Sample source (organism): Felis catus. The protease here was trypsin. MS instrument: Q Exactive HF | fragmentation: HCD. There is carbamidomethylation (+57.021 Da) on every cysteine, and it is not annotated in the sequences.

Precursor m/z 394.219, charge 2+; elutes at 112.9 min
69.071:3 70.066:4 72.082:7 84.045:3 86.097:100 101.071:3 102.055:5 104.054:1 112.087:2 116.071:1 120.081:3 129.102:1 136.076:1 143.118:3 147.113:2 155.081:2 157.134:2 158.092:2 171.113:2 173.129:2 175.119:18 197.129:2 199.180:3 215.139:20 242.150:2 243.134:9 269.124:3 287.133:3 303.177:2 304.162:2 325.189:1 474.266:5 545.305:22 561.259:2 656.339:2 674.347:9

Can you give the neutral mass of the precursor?
Multiplying (m/z − 1.00728) by 2 gives a neutral mass of 786.423 Da.

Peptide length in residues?
7 amino acid residues.

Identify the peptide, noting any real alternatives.
LEAEGLR
Confidence: 95%

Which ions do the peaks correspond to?
Imm-E-H2O 84.045 | Imm-L/I 86.097 | Imm-E 102.055 | Imm-R-NH3 112.087 | int GL-CO 143.118 | y1-NH3 158.092 | int GL 171.113 | y1 175.119 | a2 215.139 | b2 243.134 | y4 474.266 | y5 545.305 | y6-H2O 656.339 | y6 674.347

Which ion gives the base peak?
Identity of m/z 86.097: Imm-L/I - the immonium ion of leucine or isoleucine.

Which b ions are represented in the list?
b2.

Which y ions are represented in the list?
y1, y4, y5 and y6.